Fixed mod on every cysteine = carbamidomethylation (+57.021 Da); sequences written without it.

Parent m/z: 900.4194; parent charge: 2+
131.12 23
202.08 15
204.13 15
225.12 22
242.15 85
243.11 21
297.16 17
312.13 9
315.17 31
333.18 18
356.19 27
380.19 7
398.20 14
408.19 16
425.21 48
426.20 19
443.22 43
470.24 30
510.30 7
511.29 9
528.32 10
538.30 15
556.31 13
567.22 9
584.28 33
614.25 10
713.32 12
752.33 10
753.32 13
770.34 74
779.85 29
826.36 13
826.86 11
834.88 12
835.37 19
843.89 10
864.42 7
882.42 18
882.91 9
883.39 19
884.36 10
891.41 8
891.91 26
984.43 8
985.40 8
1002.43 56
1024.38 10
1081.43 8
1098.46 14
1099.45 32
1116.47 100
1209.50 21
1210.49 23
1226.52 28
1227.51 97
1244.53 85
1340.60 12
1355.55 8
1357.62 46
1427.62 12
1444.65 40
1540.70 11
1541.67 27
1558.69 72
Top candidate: IQNSIQNTMGENHEGK
Estimated confidence: confident
Theoretical neutral mass: 1798.8268 Da
Error: -1.4 ppm
Intensity explained: 83%
Bond coverage: 12 of 15
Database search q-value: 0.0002
Neutral mass: 1798.824 Da
Residues the ladder does not order: I1-Q2, T8-M9, G15-K16
Annotation:
- y10, 1116.47
- y11-NH3, 1227.51
- y11, 1244.53
- b2, 242.15
- y7, 770.34
- y14, 1558.69
- y9, 1002.43
- b4-H2O, 425.21
- y12, 1357.62
- b4, 443.22
- y13, 1444.65
- y5, 584.28
- y10-NH3, 1099.45
- y3-H2O, 315.17
- y4, 470.24
- y14++, 779.85
- y11-H2O, 1226.52
- b3, 356.19
- y14-NH3, 1541.67
- prec-NH3++, 891.91
- b2-NH3, 225.12
- QN internal, 243.11
- b4-NH3, 426.20
- y15-NH3++, 835.37
- b8-NH3, 882.42
- y3, 333.18
- y2, 204.13
- NS internal, 202.08
- b5-H2O, 538.30
- y10-H2O, 1098.46
- b5, 556.31
- y7-NH3, 753.32
- y15-H2O++, 834.88
- y13-NH3, 1427.62
- y12-NH3, 1340.60
- y6, 713.32
- y8-NH3, 884.36
- y7-H2O, 752.33
- y11-NH3++, 614.25
- a5, 528.32
- prec-H2O++, 891.41
- y9-H2O, 984.43
- y9-NH3, 985.40

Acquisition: The sample comes from Segatella baroniae B14. The sample: strain: B14; material: cells; medium: M2-B. Digested with trypsin. For these measurements the instrument was Q Exactive HF and fragmentation was done by HCD.